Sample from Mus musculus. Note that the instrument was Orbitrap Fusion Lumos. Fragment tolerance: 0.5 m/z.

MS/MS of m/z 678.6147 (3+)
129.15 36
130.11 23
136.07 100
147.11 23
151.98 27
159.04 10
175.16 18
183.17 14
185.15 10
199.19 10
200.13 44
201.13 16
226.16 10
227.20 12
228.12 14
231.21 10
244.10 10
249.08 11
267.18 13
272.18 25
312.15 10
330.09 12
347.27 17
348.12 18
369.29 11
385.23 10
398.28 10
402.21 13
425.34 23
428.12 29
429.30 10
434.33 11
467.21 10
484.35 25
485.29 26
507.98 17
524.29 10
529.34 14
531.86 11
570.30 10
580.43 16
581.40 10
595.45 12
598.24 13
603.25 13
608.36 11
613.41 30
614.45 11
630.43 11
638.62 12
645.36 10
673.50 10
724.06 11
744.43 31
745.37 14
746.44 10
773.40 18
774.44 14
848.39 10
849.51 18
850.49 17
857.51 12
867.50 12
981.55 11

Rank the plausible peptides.
NLKES[+79.9663]S[+79.9663]DENLMEHSLK
How sure: 99%

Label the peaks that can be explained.
147.11 → y1
347.27 → y3
484.35 → y4
613.41 → y5
744.43 → y6
857.51 → y7
608.36 → y10²⁺
228.12 → b2
485.29 → b4
129.15 → y1-H2O
580.43 → b9-H2O²⁺
200.13 → a2
614.45 → y5 M+1
745.37 → y6 M+1

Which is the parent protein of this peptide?
Bone morphogenetic protein receptor type-2 (Bmpr2, O35607), residues 676 to 691.

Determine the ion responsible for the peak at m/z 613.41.
m/z 613.41 is assigned as y5, that is, the last 5 residues (EHSLK), charge 1+.

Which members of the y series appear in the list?
y1, y3, y4, y5, y6, y7 and y10.

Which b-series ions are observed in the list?
b2 and b4.